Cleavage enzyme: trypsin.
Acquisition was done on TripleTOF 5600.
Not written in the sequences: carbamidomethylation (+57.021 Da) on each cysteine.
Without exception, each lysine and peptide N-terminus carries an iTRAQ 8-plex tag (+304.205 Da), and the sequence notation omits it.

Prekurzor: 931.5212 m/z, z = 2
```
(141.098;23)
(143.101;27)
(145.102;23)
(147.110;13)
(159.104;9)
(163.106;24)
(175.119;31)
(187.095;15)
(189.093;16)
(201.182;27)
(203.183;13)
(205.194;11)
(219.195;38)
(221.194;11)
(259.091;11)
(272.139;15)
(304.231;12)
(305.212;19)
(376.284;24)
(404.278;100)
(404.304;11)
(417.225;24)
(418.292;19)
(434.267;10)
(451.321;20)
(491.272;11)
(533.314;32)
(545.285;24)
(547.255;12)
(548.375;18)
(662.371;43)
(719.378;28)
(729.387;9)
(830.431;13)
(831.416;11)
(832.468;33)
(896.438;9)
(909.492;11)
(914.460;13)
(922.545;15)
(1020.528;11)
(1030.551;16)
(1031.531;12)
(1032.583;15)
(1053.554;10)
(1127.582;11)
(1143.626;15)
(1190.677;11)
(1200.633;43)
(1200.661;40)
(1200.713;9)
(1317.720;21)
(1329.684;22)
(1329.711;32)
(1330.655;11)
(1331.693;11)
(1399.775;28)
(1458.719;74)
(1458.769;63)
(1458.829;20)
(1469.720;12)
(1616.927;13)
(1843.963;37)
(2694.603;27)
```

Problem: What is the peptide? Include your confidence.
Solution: VEEGLVTWVQQNR
Confidence: 99%
Other candidates: -

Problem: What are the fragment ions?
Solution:
175.119: y1
417.225: y3
545.285: y4
830.431: y6
1030.551: y8
1143.626: y9
1200.661: y10
1329.684: y11
1458.719: y12
404.278: b1
533.314: b2
662.371: b3
719.378: b4
832.468: b5
1032.583: b7
1317.720: b9
272.139: y2-NH3
914.460: y7-NH3
376.284: a1
259.091: internal EE
305.212: intact tag

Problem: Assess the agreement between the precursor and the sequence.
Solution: Theory gives m/z 931.5073; the error is then +14.9 ppm.

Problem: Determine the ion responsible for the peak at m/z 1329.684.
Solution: The ion y11 accounts for m/z 1329.684: the last 11 residues (EGLVTWVQQNR), charge 1+.

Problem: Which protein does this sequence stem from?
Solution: Amine oxidase (Ahy_B05g078475, A0A444Z768), residues 696 to 708 (other genes whose proteins hold it: 1).

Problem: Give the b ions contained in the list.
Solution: b1, b2, b3, b4, b5, b7 and b9.